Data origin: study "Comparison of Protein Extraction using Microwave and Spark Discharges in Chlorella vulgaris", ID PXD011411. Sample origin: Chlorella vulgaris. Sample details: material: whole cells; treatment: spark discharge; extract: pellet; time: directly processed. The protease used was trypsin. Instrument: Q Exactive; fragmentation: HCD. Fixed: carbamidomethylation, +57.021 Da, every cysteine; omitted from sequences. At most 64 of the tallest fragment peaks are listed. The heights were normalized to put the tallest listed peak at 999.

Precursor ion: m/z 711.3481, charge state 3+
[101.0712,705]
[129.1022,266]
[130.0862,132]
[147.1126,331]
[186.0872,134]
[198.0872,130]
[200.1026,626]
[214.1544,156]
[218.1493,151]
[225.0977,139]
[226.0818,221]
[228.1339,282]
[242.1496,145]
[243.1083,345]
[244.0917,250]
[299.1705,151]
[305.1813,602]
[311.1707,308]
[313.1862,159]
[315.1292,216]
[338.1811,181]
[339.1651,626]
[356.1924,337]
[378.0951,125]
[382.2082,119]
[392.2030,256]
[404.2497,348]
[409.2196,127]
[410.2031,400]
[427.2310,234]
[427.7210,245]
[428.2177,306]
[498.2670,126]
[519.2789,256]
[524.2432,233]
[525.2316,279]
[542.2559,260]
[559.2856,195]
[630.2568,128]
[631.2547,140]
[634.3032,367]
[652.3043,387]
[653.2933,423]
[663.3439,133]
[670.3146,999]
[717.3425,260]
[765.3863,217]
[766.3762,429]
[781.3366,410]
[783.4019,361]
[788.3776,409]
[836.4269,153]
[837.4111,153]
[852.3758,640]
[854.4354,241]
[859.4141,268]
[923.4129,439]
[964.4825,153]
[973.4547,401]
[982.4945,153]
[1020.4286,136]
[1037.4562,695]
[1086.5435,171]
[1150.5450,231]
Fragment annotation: 147.1126 y1; 218.1493 y2; 305.1813 y3; 404.2497 y4; 519.2789 y5; 634.3032 y6; 781.3366 y7; 852.3758 y8; 923.4129 y9; 1037.4562 y10; 1150.5450 y11; 243.1083 b2; 356.1924 b3; 427.2310 b4; 542.2559 b5; 670.3146 b6; 783.4019 b7; 854.4354 b8; 982.4945 b9; 129.1022 y1-H2O; 130.0862 y1-NH3; 717.3425 y7-CH4SO; 788.3776 y8-CH4SO; 859.4141 y9-CH4SO; 973.4547 y10-CH4SO; 1020.4286 y10-NH3; 1086.5435 y11-CH4SO; 225.0977 b2-H2O; 226.0818 b2-NH3; 338.1811 b3-H2O; 339.1651 b3-NH3; 409.2196 b4-H2O; 410.2031 b4-NH3; 524.2432 b5-H2O; 525.2316 b5-NH3; 652.3043 b6-H2O; 653.2933 b6-NH3; 765.3863 b7-H2O; 766.3762 b7-NH3; 836.4269 b8-H2O; 837.4111 b8-NH3; 964.4825 b9-H2O; 101.0712 a1; 186.0872 internal NA; 200.1026 internal AQ; 214.1544 internal QI-CO; 228.1339 internal NL; 242.1496 internal QI; 244.0917 internal DQ; 299.1705 internal NLA; 313.1862 internal QIA; 315.1292 internal ADQ; 378.0951 internal M(ox)DD
Call: QNLADQIAQLNAAM(ox)DDVSAK 99%
Modified residues: oxidation on M14; Elemental formula: C87H146N26O34S; Monoisotopic mass: 2131.0215 Da; Precursor mass error: +0.4 ppm; Bond coverage: 18 of 19; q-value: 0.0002; Protein: Uncharacterized protein (D9Q98_005887, A0A9D4Z0S3); Species: Chlorella vulgaris; Precursor neutral mass: 2131.022 Da; Residues the ladder does not order: Q1-N2